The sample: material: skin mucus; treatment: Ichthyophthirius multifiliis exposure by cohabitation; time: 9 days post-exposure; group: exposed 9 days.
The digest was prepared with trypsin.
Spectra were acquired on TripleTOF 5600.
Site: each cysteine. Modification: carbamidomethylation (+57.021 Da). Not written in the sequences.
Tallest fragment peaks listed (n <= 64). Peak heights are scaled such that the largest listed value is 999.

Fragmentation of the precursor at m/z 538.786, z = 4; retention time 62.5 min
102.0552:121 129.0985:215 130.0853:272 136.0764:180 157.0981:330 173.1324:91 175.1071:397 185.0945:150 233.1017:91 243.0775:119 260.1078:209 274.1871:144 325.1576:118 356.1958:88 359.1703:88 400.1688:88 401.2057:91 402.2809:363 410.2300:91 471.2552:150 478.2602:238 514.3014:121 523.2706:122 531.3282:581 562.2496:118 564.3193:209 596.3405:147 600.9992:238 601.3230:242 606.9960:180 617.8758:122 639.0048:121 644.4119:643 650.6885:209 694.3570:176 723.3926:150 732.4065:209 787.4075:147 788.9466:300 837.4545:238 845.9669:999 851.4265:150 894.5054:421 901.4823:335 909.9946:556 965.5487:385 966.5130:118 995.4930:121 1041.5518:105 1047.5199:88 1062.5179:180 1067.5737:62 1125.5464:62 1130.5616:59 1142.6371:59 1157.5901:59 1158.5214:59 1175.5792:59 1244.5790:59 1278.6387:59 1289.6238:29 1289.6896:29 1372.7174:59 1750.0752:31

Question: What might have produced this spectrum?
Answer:
- TTMQNLNDRLASYLEKVR - 99%

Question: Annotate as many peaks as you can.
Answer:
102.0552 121 Imm-E
129.0985 215 n/a
130.0853 272 n/a
136.0764 180 Imm-Y
157.0981 330 n/a
173.1324 91 n/a
175.1071 397 a(2)
185.0945 150 b(2)-H2O
233.1017 91 n/a
243.0775 119 n/a
260.1078 209 MQ internal
274.1871 144 y(2)
325.1576 118 n/a
356.1958 88 QNL internal
359.1703 88 n/a
400.1688 88 n/a
401.2057 91 n/a
402.2809 363 y(3)
410.2300 91 n/a
471.2552 150 n/a
478.2602 238 n/a
514.3014 121 y(4)-NH3
523.2706 122 n/a
531.3282 581 y(4)
562.2496 118 n/a
564.3193 209 y(14)+++
596.3405 147 n/a
600.9992 238 n/a
601.3230 242 n/a
606.9960 180 y(15)+++
617.8758 122 y(10)++
639.0048 121 n/a
644.4119 643 y(5)
650.6885 209 y(16)+++
694.3570 176 n/a
723.3926 150 y(12)-H2O++
732.4065 209 y(12)++
787.4075 147 n/a
788.9466 300 y(13)++
837.4545 238 y(14)-NH3++
845.9669 999 y(14)++
851.4265 150 n/a
894.5054 421 y(7)
901.4823 335 y(15)-NH3++
909.9946 556 y(15)++
965.5487 385 y(8)
966.5130 118 y(16)-H2O++
995.4930 121 n/a
1041.5518 105 n/a
1047.5199 88 n/a
1062.5179 180 n/a
1067.5737 62 n/a
1125.5464 62 n/a
1130.5616 59 n/a
1142.6371 59 n/a
1157.5901 59 n/a
1158.5214 59 n/a
1175.5792 59 n/a
1244.5790 59 n/a
1278.6387 59 n/a
1289.6238 29 n/a
1289.6896 29 n/a
1372.7174 59 n/a
1750.0752 31 n/a

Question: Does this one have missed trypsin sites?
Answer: The count is 2, after R9 and K16.

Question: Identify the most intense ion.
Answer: m/z 845.9669, ion y(14)++, the last 14 residues (NLNDRLASYLEKVR), charge 2+.

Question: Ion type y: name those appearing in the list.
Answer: y2, y3, y4, y5, y7, y8, y10, y12, y13, y14, y15 and y16.

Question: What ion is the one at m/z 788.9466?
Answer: The ion observed at m/z 788.9466 is y(13)++. It represents the last 13 residues (LNDRLASYLEKVR), charge 2+.